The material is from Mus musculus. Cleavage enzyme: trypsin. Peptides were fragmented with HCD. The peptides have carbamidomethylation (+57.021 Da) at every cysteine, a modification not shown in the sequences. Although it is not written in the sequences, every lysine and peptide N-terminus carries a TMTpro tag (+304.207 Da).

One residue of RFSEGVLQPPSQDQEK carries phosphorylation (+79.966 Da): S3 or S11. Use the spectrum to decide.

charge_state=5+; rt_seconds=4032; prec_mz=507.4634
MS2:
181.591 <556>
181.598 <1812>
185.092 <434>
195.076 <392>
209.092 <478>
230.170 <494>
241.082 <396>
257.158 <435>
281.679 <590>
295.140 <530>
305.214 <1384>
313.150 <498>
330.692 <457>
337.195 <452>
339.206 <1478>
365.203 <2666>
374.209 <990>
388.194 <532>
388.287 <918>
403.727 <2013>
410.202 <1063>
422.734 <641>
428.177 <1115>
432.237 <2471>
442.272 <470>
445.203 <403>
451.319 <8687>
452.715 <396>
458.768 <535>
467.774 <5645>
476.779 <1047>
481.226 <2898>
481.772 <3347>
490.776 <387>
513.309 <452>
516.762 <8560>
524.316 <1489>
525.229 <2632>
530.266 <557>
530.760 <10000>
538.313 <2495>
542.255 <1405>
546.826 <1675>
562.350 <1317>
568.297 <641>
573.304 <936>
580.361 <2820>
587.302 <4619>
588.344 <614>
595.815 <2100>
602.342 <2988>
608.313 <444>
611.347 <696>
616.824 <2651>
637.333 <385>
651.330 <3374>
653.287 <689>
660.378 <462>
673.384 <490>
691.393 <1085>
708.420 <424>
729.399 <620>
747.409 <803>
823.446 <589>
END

The site of modification is S3; the peptide is RFS[Phospho]EGVLQPPSQDQEK. The observation of b6++ at 530.760, b7++ at 587.302 and b8++ at 651.330 is consistent with S3 and inconsistent with S11.

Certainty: 0.99
Ion assignments: 451.319 y1 +K, 580.361 y2 +E, 708.420 y3 +Q, 823.446 y4 +D, 568.297 y7++ +PSQ, 616.824 y8++ +P, 388.194 b3++ +RFS[Phospho], 452.715 b4++ +E, 481.226 b5++ +G, 530.760 b6++ +V, 587.302 b7++ +L, 651.330 b8++ +Q, 562.350 y2-H2O, 281.679 y2-H2O++, 691.393 y3-NH3, 608.313 y8-NH3++, 339.206 b3-H3PO4++, 403.727 b4-H3PO4++, 432.237 b5-H3PO4++, 481.772 b6-H3PO4++, 538.313 b7-H3PO4++, 602.342 b8-H3PO4++, 185.092 int. PS, 295.140 int. PSQ-H2O, 313.150 int. PSQ, 410.202 int. QPPS, 428.177 int. PSQD, 525.229 int. PPSQD, 653.287 int. PPSQDQ, 305.214 intact tag